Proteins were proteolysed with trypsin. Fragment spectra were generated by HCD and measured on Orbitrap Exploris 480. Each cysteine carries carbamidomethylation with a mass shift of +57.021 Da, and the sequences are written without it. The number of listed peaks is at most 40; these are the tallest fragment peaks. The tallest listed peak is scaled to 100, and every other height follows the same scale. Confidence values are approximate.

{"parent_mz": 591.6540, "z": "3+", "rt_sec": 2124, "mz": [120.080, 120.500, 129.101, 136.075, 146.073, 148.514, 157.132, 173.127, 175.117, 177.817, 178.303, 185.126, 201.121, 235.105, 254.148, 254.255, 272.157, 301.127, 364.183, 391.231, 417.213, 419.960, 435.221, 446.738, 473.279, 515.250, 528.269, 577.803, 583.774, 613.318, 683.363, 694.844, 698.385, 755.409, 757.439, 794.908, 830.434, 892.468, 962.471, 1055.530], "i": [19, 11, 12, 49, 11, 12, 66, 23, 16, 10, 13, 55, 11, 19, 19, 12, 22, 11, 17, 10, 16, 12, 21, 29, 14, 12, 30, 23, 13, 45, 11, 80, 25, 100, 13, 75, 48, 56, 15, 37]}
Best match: IASLYAVYHGPQGLQR
Posterior probability: 99%
Next best: -
Modifications: none
Molecular formula: C81H125N23O22
Monoisotopic mass: 1771.9370 Da
Bond coverage: 12 of 15
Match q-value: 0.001
Neutral mass: 1771.940 Da
Order not fixed by the main ion series: P11-Q12, G13-Q15
Interpreted peaks:
mz,ion
175.117,y1
473.279,y4
698.385,y6
755.409,y7
892.468,y8
446.738,y8++
1055.530,y9
528.269,y9++
577.803,y10++
613.318,y11++
694.844,y12++
794.908,y14++
830.434,y15++
185.126,b2
272.157,b3
254.148,b3-H2O
157.132,a2
173.127,SL-CO internal
201.121,SL internal
235.105,YA internal
301.127,YH internal
364.183,SLY internal
435.221,ASLY internal
136.075,immonium Y